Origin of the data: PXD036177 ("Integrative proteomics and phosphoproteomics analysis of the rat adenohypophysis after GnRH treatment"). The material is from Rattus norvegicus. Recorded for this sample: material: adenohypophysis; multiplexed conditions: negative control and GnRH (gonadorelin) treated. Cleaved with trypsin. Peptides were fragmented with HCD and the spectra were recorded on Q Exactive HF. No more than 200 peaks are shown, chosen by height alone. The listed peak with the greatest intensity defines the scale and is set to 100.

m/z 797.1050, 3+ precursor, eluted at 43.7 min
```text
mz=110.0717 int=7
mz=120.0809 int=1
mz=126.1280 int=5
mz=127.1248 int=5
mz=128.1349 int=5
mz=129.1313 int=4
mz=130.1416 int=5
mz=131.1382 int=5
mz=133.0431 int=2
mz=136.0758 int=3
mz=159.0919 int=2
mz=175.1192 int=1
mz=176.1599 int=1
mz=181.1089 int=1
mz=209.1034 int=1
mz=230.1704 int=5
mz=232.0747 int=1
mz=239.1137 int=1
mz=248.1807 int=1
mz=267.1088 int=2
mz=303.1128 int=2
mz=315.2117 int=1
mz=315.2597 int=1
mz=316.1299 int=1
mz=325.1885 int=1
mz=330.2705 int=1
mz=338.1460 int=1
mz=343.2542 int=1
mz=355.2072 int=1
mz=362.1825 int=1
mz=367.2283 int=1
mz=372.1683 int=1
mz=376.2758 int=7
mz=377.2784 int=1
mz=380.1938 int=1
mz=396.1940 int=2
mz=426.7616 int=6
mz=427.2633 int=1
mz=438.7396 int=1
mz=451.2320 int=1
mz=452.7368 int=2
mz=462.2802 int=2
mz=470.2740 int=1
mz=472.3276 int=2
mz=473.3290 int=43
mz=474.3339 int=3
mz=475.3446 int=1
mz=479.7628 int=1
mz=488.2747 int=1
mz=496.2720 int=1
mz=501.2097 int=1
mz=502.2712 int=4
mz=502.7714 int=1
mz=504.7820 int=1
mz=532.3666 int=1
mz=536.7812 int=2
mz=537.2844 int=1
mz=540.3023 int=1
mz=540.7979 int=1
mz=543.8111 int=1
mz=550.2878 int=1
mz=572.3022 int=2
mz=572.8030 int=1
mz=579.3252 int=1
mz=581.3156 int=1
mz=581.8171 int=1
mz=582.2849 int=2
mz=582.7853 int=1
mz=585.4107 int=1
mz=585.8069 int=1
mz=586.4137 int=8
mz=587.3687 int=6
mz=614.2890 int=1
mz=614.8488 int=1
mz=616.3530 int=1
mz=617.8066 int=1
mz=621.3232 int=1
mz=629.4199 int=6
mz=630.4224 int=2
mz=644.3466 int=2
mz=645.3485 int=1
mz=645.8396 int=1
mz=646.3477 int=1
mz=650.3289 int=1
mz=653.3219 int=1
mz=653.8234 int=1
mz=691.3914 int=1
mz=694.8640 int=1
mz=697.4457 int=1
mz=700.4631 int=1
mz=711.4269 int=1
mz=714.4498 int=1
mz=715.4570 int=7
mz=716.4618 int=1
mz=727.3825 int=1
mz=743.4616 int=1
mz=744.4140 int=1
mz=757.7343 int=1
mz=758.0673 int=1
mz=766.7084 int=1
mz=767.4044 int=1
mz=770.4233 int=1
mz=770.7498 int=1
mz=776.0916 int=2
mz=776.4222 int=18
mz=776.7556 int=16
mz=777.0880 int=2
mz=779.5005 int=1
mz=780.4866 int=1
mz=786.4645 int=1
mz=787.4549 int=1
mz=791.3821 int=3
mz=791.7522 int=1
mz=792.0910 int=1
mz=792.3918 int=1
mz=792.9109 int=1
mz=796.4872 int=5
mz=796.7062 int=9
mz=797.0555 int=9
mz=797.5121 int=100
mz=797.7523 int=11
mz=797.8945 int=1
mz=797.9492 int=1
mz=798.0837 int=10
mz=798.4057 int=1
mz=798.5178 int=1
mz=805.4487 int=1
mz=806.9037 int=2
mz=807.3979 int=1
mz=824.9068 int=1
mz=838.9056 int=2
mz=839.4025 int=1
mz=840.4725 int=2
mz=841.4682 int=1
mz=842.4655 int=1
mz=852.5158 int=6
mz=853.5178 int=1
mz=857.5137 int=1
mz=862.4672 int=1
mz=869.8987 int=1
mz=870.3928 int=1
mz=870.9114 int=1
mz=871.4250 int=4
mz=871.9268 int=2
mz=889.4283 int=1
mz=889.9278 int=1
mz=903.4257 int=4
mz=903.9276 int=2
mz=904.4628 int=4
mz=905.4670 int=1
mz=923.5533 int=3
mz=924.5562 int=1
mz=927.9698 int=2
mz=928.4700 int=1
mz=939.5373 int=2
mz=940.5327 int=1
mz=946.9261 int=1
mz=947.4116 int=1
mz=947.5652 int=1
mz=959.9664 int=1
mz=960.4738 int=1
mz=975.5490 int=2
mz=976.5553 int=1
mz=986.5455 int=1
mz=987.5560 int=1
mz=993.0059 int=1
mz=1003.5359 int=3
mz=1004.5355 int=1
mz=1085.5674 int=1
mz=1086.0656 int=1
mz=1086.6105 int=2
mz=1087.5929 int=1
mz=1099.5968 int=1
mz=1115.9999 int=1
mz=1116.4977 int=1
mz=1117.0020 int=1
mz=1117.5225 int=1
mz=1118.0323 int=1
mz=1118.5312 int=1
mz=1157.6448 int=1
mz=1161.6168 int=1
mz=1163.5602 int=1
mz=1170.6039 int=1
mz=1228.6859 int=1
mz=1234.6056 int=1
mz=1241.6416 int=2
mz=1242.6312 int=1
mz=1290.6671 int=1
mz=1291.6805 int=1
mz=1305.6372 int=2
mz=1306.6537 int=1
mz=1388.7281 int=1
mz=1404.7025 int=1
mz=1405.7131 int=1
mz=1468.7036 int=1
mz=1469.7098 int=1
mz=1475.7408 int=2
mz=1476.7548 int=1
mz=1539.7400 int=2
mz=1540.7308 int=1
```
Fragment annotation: y1 +K[TMT6plex] = 376.2758; y2 +V = 475.3446; y3 +G = 532.3666; y4 +P = 629.4199; y4(2+) = 315.2117; y5 +N = 743.4616; y6 +N = 857.5137; y7 +E = 986.5455; y9 +EI = 1228.6859; y9(2+) = 614.8488; b5 = 805.4487; b6 +G = 862.4672; b7 +L = 975.5490; b7(2+) = 488.2747; b8 +W = 1161.6168; b8(2+) = 581.3156; b9 +E = 1290.6671; b9(2+) = 645.8396; y6-NH3 = 840.4725; b7-NH3(2+) = 479.7628; b8-H2O(2+) = 572.3022; a1 = 330.2705; Imm-F = 120.0809; Imm-W = 159.0919; tag ion = 230.1704; reporter = 126.1280; reporter = 127.1248; reporter = 128.1349; reporter = 129.1313; reporter = 130.1416; reporter = 131.1382; y1 13C = 377.2784; b8-H2O(2+) 13C = 572.8030; b8(2+) 13C = 581.8171; y4 13C = 630.4224; y6-NH3 13C = 841.4682; b7 13C = 976.5553; y7 13C = 987.5560; b9 13C = 1291.6805
ID: K[TMT6plex]GFNEGLWEIENNPGVK[TMT6plex]
Reliability: fairly confident
Alternative assignments: -
Precursor error: +3.7 ppm
Matched intensity: 15%
Species: Rattus norvegicus
Precursor neutral mass: 2388.293 Da
Order taken from the database: K1-E5